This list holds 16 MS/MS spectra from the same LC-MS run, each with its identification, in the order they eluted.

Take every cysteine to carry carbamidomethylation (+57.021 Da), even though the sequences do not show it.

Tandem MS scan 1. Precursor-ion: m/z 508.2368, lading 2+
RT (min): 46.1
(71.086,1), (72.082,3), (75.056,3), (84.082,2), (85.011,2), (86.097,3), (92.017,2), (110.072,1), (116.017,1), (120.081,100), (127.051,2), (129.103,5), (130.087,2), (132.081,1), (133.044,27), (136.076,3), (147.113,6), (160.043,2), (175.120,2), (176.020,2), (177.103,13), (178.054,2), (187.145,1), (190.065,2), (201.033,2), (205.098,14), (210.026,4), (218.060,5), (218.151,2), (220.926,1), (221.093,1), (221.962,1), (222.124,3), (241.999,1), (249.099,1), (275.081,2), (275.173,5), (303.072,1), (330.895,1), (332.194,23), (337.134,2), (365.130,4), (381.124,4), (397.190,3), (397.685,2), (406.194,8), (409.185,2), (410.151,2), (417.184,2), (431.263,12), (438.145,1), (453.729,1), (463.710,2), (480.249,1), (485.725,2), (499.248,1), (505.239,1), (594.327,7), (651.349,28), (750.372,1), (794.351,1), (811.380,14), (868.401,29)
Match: FGCGYVGGAK, probability 99%
Peak assignments:
- 72.082: imm V
- 84.082: imm K-NH3
- 120.081: imm F
- 129.103: y1-H2O
- 130.087: y1-NH3
- 133.044: imm C(cam)
- 136.076: imm Y
- 147.113: y1
- 177.103: a2
- 190.065: int. GC-CO
- 205.098: b2
- 218.060: int. GC
- 218.151: y2
- 221.093: int. GY
- 275.081: int. GCG
- 275.173: y3
- 332.194: y4
- 337.134: a3
- 365.130: b3
- 381.124: int. CGY
- 397.685: y8-NH3++
- 406.194: y8++
- 431.263: y5
- 438.145: int. GCGY
- 594.327: y6
- 651.349: y7
- 794.351: y8-NH3
- 811.380: y8
- 868.401: y9

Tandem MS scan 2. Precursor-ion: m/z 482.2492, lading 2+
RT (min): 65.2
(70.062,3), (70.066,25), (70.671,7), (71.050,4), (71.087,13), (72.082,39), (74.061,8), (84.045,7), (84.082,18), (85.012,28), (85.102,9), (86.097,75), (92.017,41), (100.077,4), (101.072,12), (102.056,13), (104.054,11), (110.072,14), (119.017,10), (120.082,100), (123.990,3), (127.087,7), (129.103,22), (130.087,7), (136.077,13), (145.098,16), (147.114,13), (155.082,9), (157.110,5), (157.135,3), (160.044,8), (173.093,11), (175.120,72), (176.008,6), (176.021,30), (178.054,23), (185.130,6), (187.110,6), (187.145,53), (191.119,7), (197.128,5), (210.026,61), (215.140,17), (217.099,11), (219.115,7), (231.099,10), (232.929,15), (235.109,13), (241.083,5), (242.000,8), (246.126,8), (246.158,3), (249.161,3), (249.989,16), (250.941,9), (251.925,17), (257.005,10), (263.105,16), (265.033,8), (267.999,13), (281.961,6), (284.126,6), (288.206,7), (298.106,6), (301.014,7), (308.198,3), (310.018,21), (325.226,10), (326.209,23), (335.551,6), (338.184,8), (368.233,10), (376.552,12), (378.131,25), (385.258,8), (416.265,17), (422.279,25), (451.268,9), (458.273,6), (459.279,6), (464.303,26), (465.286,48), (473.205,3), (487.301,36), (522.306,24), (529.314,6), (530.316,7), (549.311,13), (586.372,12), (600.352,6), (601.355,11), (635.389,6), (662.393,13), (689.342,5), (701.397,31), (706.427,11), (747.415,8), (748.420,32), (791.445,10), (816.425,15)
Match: FDDVAGIAR, probability 99%
Peak assignments:
- 72.082: imm V
- 86.097: imm L/I
- 120.082: imm F
- 157.110: y1-H2O
- 175.120: y1
- 235.109: a2
- 246.158: y2
- 263.105: b2
- 378.131: b3
- 416.265: y4
- 487.301: y5
- 586.372: y6
- 701.397: y7
- 816.425: y8
Probable second peptide in the scan: TLFAAPVSR, charge 2, m/z 481.28; its peaks: b2 215.140, y4 458.273, y5 529.314, y6 600.352, y7 747.415

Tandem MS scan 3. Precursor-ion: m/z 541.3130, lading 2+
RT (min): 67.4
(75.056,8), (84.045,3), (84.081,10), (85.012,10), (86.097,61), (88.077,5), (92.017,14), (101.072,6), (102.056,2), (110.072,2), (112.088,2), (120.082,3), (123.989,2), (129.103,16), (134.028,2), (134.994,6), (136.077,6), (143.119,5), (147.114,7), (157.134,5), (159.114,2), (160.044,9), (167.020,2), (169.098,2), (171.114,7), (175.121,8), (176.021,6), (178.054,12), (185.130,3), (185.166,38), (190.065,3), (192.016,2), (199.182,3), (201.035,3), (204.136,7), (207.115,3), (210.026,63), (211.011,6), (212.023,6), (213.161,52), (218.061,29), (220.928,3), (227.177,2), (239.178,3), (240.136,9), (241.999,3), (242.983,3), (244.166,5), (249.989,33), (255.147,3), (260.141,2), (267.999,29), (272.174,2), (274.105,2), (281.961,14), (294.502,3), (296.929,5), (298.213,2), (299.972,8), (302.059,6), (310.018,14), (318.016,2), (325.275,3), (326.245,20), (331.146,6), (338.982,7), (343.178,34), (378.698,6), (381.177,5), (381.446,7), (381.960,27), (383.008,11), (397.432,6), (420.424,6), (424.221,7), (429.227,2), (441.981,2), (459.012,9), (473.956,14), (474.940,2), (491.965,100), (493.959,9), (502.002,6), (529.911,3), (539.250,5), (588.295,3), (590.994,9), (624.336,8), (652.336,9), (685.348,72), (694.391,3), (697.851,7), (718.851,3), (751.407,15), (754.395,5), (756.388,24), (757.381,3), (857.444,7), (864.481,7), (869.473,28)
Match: VLLAPAMNPR, probability 99%
Peak assignments:
- 86.097: imm L/I
- 112.088: imm R-NH3
- 175.121: y1
- 185.166: a2
- 213.161: b2
- 240.136: int. APA
- 255.147: y2-NH3
- 272.174: y2
- 298.213: int. LLA
- 326.245: b3
- 343.178: y6++
- 378.698: y7++
- 588.295: y5
- 685.348: y6
- 756.388: y7
- 869.473: y8
Probable second peptide in the scan: GCIVIDGYGK, charge 2, m/z 541.27; its peaks: y1 147.114, y2 204.136, b2 218.061, b3 331.146, y4 424.221, y5 539.250, y6 652.336, y7 751.407

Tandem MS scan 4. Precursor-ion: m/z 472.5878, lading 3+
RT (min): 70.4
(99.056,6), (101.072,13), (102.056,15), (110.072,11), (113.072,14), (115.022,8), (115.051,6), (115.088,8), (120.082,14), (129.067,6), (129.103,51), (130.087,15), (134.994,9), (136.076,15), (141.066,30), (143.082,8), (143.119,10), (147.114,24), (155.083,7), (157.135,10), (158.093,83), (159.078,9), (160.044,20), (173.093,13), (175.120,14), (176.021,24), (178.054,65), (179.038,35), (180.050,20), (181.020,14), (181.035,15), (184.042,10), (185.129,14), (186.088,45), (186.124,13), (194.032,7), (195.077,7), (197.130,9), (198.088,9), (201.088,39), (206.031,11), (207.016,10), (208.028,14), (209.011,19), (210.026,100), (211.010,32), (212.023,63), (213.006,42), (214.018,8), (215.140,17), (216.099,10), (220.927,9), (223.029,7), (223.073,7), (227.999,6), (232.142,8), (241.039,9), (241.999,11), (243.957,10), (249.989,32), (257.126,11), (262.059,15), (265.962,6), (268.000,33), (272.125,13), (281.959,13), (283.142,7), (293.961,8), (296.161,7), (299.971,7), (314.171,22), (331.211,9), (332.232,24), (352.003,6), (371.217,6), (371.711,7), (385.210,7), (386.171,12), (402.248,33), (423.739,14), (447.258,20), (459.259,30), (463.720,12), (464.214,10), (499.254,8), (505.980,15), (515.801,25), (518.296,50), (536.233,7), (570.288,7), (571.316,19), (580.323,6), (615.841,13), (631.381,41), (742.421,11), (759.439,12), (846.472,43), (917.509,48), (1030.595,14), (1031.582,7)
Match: NAAEIASQLADGKK, probability 99%
Peak assignments:
- 101.072: imm Q
- 102.056: imm E
- 129.103: y1-H2O
- 130.087: y1-NH3
- 147.114: y1
- 158.093: a2
- 186.088: b2
- 257.126: b3
- 272.125: int. AAE
- 296.161: int. AEI-H2O
- 314.171: int. AEI
- 332.232: y3
- 371.217: y7-H2O++
- 371.711: y7-NH3++
- 385.210: int. AAEI
- 386.171: b4
- 423.739: y8++
- 447.258: y4
- 459.259: y9++
- 499.254: b5
- 515.801: y10++
- 518.296: y5
- 570.288: b6
- 571.316: y11-H2O++
- 580.323: y11++
- 615.841: y12++
- 631.381: y6
- 759.439: y7
- 846.472: y8
- 917.509: y9
- 1030.595: y10

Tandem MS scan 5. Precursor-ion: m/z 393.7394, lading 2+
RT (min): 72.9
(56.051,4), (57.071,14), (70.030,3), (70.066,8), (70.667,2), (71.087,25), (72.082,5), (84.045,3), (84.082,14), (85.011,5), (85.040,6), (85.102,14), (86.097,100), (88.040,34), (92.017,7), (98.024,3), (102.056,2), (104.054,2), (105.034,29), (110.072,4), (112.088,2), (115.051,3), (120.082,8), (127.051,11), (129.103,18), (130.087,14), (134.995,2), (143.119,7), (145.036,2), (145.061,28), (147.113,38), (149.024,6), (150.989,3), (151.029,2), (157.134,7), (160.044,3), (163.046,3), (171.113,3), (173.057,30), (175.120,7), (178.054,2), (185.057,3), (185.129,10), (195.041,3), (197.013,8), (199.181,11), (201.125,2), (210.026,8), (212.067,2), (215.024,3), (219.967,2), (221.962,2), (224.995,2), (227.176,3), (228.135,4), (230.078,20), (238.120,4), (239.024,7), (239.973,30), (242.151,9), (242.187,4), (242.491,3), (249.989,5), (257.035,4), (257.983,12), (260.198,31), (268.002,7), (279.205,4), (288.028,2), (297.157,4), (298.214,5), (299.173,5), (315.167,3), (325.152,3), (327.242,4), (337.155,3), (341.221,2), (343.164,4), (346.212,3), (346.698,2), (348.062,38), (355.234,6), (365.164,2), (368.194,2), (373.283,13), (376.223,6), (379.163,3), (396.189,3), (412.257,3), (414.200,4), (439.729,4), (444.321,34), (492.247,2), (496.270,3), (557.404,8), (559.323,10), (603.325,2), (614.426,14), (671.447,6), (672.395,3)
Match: DGGLAILK, probability 99%
Peak assignments:
- 84.082: imm K-NH3
- 86.097: imm L/I
- 88.040: a1
- 115.051: int. GG
- 129.103: y1-H2O
- 130.087: y1-NH3
- 143.119: int. GL-CO
- 145.061: a2
- 147.113: y1
- 157.134: int. LA-CO
- 171.113: int. GL
- 173.057: b2
- 185.129: int. LA
- 199.181: int. IL-CO
- 212.067: b3-H2O
- 227.176: int. IL
- 228.135: int. GGL
- 230.078: b3
- 242.151: int. GLA
- 242.187: y2-H2O
- 260.198: y2
- 279.205: y5++
- 298.214: int. LAI
- 299.173: int. GGLA
- 315.167: a4
- 325.152: b4-H2O
- 343.164: b4
- 355.234: int. GLAI
- 373.283: y3
- 396.189: b5-H2O
- 414.200: b5
- 444.321: y4
- 557.404: y5
- 614.426: y6
- 671.447: y7

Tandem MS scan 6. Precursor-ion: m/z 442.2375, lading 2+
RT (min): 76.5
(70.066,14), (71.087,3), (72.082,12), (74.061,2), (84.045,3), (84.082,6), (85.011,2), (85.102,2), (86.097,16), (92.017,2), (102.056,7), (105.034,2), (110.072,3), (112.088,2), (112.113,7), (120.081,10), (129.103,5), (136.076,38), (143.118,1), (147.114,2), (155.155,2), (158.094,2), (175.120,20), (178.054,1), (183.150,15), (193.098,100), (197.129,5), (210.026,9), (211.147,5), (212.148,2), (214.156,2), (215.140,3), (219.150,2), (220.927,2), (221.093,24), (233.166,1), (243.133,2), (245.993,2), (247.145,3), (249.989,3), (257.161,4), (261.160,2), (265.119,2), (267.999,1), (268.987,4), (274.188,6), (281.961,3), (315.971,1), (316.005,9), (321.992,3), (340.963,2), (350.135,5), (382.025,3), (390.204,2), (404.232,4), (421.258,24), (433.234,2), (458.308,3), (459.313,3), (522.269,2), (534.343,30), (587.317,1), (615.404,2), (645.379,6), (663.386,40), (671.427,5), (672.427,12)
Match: GYEIFVR, probability 99%
Peak assignments:
- 72.082: imm V
- 84.045: imm E-H2O
- 86.097: imm L/I
- 102.056: imm E
- 112.088: imm R-NH3
- 120.081: imm F
- 136.076: imm Y
- 158.094: y1-NH3
- 175.120: y1
- 193.098: a2
- 215.140: int. EI-CO
- 219.150: int. FV-CO
- 221.093: b2
- 233.166: int. IF-CO
- 243.133: int. EI
- 247.145: int. FV
- 257.161: y2-NH3
- 261.160: int. IF
- 274.188: y2
- 350.135: b3
- 390.204: int. EIF
- 404.232: y3-NH3
- 421.258: y3
- 433.234: p-H2O++
- 534.343: y4
- 645.379: y5-H2O
- 663.386: y5

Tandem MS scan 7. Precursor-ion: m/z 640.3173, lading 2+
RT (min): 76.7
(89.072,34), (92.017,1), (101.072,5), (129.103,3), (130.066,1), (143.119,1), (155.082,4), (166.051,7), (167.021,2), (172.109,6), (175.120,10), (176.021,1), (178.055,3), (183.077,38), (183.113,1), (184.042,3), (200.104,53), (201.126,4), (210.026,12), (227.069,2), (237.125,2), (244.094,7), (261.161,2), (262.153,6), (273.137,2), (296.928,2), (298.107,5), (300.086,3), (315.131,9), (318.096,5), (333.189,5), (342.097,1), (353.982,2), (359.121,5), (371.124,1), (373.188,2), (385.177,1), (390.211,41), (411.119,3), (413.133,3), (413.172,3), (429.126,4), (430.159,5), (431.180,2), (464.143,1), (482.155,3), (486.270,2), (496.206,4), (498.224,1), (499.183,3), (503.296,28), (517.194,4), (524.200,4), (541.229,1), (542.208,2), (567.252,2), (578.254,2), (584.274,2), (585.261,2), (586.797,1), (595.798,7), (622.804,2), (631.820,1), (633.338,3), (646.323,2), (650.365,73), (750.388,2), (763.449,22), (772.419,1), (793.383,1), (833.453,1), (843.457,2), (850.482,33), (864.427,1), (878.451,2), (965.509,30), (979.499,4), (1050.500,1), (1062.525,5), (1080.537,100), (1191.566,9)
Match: AQDDSIFIGASR, probability 99%
Peak assignments:
- 101.072: imm Q
- 172.109: a2
- 175.120: y1
- 183.077: b2-NH3
- 183.113: int. SI-H2O
- 200.104: b2
- 201.126: int. SI
- 244.094: int. QD
- 261.161: int. IF
- 262.153: y2
- 298.107: b3-NH3
- 300.086: int. DDS-H2O
- 315.131: b3
- 318.096: int. DDS
- 333.189: y3
- 359.121: int. QDD
- 373.188: y4-NH3
- 390.211: y4
- 413.133: b4-NH3
- 430.159: b4
- 431.180: int. DDSI
- 486.270: y5-NH3
- 499.183: b5-H2O
- 503.296: y5
- 517.194: b5
- 595.798: y11-H2O++
- 633.338: y6-NH3
- 650.365: y6
- 763.449: y7
- 833.453: y8-NH3
- 850.482: y8
- 965.509: y9
- 1062.525: y10-H2O
- 1080.537: y10
- 1191.566: y11-NH3

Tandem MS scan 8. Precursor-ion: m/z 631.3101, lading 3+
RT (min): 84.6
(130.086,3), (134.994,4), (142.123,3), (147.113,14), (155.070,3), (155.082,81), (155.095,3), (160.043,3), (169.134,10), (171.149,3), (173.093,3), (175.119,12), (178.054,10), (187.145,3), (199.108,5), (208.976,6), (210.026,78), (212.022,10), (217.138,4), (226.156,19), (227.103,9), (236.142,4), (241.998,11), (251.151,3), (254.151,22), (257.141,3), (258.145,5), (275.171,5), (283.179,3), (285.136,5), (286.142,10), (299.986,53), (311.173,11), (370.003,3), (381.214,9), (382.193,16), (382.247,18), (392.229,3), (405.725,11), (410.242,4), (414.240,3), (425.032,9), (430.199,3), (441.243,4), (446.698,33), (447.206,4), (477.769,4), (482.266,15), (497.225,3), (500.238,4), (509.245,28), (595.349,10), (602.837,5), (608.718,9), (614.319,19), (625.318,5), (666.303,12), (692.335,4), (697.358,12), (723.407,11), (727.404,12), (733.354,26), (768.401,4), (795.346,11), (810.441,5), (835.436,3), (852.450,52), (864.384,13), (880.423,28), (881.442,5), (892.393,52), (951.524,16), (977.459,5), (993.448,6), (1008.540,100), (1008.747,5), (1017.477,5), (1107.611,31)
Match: DGKEIALTATPEMMEQK, probability 99%
Peak assignments:
- 130.086: y1-NH3
- 147.113: y1
- 258.145: y2-NH3
- 275.171: y2
- 405.725: b8-H2O++
- 430.199: b4
- 441.243: b9-H2O++
- 446.698: y7++
- 497.225: y8++
- 614.319: b6
- 625.318: p-H2O+++
- 666.303: y5
- 727.404: b7
- 795.346: y6
- 810.441: b8-H2O
- 880.423: y16-NH3++
- 892.393: y7
- 993.448: y8

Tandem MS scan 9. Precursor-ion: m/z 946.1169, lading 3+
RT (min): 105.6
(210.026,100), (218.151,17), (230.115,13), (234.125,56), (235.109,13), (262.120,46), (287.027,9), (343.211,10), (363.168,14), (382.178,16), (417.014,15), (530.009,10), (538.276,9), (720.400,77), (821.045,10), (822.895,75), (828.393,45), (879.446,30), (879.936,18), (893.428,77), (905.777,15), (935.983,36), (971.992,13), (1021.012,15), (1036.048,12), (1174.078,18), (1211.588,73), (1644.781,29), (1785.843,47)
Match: NFTQCDSLLIGNQCGAHTVPYIEAK, probability 90%
Peak assignments:
- 218.151: y2
- 230.115: int. TQ
- 234.125: a2
- 262.120: b2
- 363.168: b3
- 720.400: y6
- 822.895: y15++
- 879.446: y16++
- 935.983: y17++
- 1036.048: y19++
- 1644.781: y15

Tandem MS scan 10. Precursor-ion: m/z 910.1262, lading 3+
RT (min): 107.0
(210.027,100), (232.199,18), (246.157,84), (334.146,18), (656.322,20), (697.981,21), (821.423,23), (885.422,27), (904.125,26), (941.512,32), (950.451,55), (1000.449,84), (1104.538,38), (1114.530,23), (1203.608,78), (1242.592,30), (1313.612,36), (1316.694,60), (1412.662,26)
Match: ILAEAAHDEPGVIVAEIDTQHSADAR, probability 90%
Peak assignments:
- 246.157: y2
- 656.322: y6
- 821.423: b8
- 885.422: y8
- 904.125: p-H2O+++
- 950.451: b9
- 1000.449: y9
- 1104.538: b11
- 1203.608: b12
- 1242.592: y11
- 1313.612: y12
- 1316.694: b13

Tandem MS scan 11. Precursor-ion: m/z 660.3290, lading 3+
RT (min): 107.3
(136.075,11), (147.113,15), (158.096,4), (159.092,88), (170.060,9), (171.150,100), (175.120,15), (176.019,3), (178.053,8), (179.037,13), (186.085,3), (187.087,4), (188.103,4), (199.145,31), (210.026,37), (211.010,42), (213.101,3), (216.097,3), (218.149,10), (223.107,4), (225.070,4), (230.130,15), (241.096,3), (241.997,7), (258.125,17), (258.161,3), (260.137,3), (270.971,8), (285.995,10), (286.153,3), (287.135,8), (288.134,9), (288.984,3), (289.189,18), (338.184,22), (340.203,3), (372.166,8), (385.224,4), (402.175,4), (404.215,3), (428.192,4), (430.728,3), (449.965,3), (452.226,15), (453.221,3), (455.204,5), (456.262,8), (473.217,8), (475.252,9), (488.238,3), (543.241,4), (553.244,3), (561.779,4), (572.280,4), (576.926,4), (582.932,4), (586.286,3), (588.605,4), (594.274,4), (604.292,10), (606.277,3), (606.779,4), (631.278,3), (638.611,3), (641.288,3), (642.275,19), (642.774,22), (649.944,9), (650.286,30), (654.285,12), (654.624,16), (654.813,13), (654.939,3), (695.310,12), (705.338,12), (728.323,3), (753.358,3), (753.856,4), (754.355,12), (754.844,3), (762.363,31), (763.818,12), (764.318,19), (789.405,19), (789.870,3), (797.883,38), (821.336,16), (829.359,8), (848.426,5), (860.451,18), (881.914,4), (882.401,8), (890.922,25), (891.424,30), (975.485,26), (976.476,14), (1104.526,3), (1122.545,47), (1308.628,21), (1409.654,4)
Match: VVWANTWFDAGKEADAAK, probability 99%
Peak assignments:
- 147.113: y1
- 159.092: imm W
- 171.150: a2
- 188.103: int. NT-CO
- 199.145: b2
- 216.097: int. NT
- 218.149: y2
- 230.130: int. WA-CO
- 258.125: int. WA
- 287.135: int. ANT
- 288.134: int. TW
- 289.189: y3
- 372.166: int. WAN
- 385.224: b3
- 402.175: int. NTW
- 404.215: y4
- 430.728: y9++
- 456.262: b4
- 473.217: int. WANT
- 475.252: y5
- 488.238: y10++
- 561.779: y11++
- 586.286: y6-H2O
- 604.292: y6
- 654.813: y12++
- 705.338: y13++
- 753.358: y14-H2O++
- 753.856: y14-NH3++
- 762.363: y14++
- 789.405: y8
- 797.883: y15++
- 860.451: y9
- 881.914: y16-H2O++
- 882.401: y16-NH3++
- 890.922: y16++
- 891.424: y16++ 13C
- 975.485: y10
- 1104.526: y11-H2O
- 1122.545: y11
- 1308.628: y12

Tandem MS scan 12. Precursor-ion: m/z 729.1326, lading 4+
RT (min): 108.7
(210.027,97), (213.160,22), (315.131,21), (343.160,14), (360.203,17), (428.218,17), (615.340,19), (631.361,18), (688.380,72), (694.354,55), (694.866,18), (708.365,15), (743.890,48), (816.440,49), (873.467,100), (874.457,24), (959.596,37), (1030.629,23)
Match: LVAESMSKDLGQQVIVENVGGAGGTLGAGR, probability 90%
Peak assignments:
- 213.160: b2
- 360.203: y4
- 631.361: y7
- 688.380: y8
- 694.354: b13++
- 743.890: b14++
- 816.440: y10
- 873.467: y11

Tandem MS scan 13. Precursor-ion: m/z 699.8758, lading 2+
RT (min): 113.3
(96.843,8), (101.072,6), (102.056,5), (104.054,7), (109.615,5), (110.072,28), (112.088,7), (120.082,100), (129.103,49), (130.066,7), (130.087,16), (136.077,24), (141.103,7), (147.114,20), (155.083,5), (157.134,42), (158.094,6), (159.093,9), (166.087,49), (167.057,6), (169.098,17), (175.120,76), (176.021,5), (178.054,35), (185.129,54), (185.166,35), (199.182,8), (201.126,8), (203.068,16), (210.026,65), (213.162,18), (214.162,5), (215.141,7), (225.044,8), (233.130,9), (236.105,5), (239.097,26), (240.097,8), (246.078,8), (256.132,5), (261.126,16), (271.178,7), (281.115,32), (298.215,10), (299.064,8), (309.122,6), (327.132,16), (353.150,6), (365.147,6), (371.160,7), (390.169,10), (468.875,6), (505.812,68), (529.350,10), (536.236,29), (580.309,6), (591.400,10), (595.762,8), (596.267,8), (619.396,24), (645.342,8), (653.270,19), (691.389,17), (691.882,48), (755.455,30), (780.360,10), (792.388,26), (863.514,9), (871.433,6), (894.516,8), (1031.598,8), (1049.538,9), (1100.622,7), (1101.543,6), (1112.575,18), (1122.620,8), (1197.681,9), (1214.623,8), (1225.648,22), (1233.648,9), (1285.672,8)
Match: ALLLAHPFPASDF, probability 99%
Peak assignments:
- 110.072: imm H
- 120.082: imm F
- 157.134: a2
- 166.087: y1
- 185.129: b2
- 256.132: int. PAS
- 281.115: y2
- 298.215: b3
- 371.160: int. PASD
- 536.236: y5
- 591.400: a6
- 619.396: b6
- 780.360: y7
- 863.514: b8
- 1031.598: b10
- 1100.622: b11-H2O
- 1101.543: y10
- 1214.623: y11

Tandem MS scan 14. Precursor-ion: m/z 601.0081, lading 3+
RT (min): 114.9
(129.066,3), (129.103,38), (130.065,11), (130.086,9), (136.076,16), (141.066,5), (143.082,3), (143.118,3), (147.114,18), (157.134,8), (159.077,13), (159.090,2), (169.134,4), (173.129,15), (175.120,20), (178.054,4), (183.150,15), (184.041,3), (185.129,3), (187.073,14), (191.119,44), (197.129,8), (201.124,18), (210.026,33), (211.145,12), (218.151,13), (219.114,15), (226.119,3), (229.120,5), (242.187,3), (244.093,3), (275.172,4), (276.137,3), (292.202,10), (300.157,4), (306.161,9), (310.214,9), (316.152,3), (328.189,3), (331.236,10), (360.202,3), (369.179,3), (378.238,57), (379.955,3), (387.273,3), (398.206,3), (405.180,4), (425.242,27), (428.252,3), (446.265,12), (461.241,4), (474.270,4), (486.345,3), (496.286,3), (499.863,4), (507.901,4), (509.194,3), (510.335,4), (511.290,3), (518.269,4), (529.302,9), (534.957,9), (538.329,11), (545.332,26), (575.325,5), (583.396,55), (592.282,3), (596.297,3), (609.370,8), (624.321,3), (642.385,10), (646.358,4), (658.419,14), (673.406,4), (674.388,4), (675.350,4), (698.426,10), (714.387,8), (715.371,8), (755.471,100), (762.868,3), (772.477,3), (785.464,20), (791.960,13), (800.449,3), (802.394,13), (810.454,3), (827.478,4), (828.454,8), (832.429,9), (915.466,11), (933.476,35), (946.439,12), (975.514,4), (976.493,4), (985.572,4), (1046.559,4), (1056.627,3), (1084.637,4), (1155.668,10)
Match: AFGELKADTLPLVDIAK, probability 99%
Peak assignments:
- 129.103: y1-H2O
- 130.086: y1-NH3
- 147.114: y1
- 157.134: int. IA-CO
- 159.077: int. GE-CO
- 183.150: int. LP-CO
- 185.129: int. IA
- 187.073: int. GE
- 191.119: a2
- 201.124: y2-NH3
- 211.145: int. LP
- 218.151: y2
- 219.114: b2
- 229.120: int. DI
- 242.187: int. LK
- 276.137: b3
- 300.157: int. GEL
- 310.214: int. PLV
- 328.189: int. LVD
- 331.236: y3
- 378.238: y7++
- 405.180: b4
- 425.242: int. PLVD
- 428.252: y4-H2O
- 446.265: y4
- 518.269: b5
- 538.329: int. PLVDI
- 545.332: y5
- 642.385: y12++
- 646.358: b6
- 658.419: y6
- 755.471: y7
- 791.960: y15++
- 832.429: b8
- 915.466: b9-H2O
- 933.476: b9
- 1046.559: b10
- 1084.637: y10
- 1155.668: y11

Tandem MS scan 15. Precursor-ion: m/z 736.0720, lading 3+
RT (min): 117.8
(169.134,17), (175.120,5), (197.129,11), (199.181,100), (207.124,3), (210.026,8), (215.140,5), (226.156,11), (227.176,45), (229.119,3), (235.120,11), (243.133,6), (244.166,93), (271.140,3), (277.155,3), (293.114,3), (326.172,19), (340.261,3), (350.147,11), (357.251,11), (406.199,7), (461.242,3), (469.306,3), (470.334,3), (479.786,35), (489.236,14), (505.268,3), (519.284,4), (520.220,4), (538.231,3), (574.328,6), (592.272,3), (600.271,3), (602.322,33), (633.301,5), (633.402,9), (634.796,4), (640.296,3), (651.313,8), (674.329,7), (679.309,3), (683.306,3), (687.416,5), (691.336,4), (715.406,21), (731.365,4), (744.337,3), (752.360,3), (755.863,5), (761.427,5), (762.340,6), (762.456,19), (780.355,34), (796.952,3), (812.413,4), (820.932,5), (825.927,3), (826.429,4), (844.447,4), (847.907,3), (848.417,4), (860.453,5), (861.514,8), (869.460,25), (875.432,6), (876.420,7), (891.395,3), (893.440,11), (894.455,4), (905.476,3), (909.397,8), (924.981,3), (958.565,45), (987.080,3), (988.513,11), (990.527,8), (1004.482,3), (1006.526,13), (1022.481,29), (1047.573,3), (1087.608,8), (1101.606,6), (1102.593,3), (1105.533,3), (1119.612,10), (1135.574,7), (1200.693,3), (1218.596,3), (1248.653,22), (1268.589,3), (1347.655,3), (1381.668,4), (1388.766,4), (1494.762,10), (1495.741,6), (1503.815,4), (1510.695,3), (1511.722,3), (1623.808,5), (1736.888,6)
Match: IIIEPHDSTLEPVEYLIPK, probability 99%
Peak assignments:
- 169.134: int. PV-CO
- 197.129: int. PV
- 199.181: a2
- 207.124: int. PH-CO
- 215.140: int. TL
- 226.156: y2-H2O
- 227.176: b2
- 229.119: int. VE
- 235.120: int. PH
- 243.133: int. IE
- 244.166: y2
- 277.155: int. YL
- 293.114: int. EY
- 326.172: int. EPV
- 340.261: b3
- 350.147: int. PHD
- 357.251: y3
- 406.199: int. EYL
- 469.306: b4
- 470.334: y4
- 479.786: y8++
- 489.236: int. PVEY
- 505.268: int. VEYL
- 519.284: int. EYLI
- 538.231: int. PHDST
- 602.322: int. PVEYL
- 633.402: y5
- 651.313: int. PHDSTL
- 715.406: int. PVEYLI
- 812.413: y14-NH3++
- 820.932: y14++
- 860.453: y15-H2O++
- 861.514: y7
- 869.460: y15++
- 905.476: b8
- 924.981: y16-H2O++
- 958.565: y8
- 988.513: b9-H2O
- 990.527: y17++
- 1006.526: b9
- 1087.608: y9
- 1101.606: b10-H2O
- 1119.612: b10
- 1200.693: y10
- 1248.653: b11
- 1388.766: y12
- 1736.888: b15

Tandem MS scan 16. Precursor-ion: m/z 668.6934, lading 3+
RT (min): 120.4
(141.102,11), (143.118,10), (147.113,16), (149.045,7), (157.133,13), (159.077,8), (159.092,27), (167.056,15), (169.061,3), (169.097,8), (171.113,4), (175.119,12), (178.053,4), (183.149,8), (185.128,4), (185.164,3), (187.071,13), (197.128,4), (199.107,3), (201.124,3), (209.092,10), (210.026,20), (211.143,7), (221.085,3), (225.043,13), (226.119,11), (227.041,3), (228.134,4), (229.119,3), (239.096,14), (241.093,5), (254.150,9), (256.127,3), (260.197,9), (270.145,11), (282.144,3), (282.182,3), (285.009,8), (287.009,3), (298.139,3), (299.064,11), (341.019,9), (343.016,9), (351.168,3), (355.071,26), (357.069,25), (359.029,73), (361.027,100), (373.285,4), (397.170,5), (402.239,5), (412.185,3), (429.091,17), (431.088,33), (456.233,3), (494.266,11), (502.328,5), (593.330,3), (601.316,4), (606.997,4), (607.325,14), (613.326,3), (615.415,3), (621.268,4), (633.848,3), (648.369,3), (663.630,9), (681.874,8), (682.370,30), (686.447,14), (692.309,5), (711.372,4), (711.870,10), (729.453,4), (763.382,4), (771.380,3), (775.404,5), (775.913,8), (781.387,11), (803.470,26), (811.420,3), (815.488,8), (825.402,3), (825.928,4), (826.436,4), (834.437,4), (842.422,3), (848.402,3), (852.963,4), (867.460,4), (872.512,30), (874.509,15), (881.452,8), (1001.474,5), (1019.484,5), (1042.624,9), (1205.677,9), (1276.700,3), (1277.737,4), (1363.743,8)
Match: EGIDANKAYGLGEALELLK, probability 99%
Peak assignments:
- 147.113: y1
- 159.077: a2
- 169.061: b2-H2O
- 187.071: b2
- 260.197: y2
- 282.144: b3-H2O
- 373.285: y3
- 397.170: b4-H2O
- 502.328: y4
- 615.415: y5
- 686.447: y6
- 781.387: b8-H2O
- 815.488: y7
- 852.963: y16++
- 872.512: y8
- 1001.474: b10-H2O
- 1019.484: b10
- 1042.624: y10
- 1205.677: y11
- 1276.700: y12

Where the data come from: Digestion of the proteins employed trypsin. The peptides were measured on Q Exactive.